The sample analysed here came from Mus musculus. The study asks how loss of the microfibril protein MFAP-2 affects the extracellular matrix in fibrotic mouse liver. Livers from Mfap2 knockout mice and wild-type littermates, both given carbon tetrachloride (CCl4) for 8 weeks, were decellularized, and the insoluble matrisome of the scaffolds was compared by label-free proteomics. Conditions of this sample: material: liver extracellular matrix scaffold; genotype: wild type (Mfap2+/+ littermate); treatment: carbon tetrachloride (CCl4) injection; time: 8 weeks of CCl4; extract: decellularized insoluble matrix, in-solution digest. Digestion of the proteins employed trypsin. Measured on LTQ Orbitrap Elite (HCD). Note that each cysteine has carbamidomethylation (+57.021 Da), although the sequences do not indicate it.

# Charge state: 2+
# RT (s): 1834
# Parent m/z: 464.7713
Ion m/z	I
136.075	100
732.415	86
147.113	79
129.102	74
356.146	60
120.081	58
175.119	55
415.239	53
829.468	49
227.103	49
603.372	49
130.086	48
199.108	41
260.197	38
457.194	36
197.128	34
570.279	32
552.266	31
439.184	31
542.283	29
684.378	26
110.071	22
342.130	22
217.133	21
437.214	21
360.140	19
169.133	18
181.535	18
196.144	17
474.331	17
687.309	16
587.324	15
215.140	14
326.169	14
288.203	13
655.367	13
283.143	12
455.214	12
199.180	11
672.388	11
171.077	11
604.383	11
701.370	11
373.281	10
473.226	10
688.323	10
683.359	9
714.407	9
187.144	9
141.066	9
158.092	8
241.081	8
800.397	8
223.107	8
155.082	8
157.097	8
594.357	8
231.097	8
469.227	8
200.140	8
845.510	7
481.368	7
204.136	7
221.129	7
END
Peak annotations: y1-H2O 129.102, y1-NH3 130.086, y1 147.113, a2 169.133, b2 197.128, y2 260.197, b3 326.169, internal Q[+0.9840]ET-H2O 342.130, internal PQ[+0.9840]E 356.146, internal Q[+0.9840]ET 360.140, y3 373.281, y7^2+ 415.239, b4 455.214, internal PQ[+0.9840]ET 457.194, internal Q[+0.9840]ETL 473.226, y4 474.331, internal PQ[+0.9840]ETL 570.279, y5 603.372, internal PQ[+0.9840]ETLL 683.359, y6-H2O 714.407, y6 732.415, y7 829.468
Proposed sequence: VPQ[+0.9840]ETLLK
Probability correct: 99%
Next best: none found
Mods: deamidation on Q3; Molecular formula: C42H73N9O14; Theoretical neutral mass: 927.5277 Da; Mass error: +0.4 ppm; Explained intensity: 49%; Precursor neutral mass: 927.528 Da; Order taken from the database: none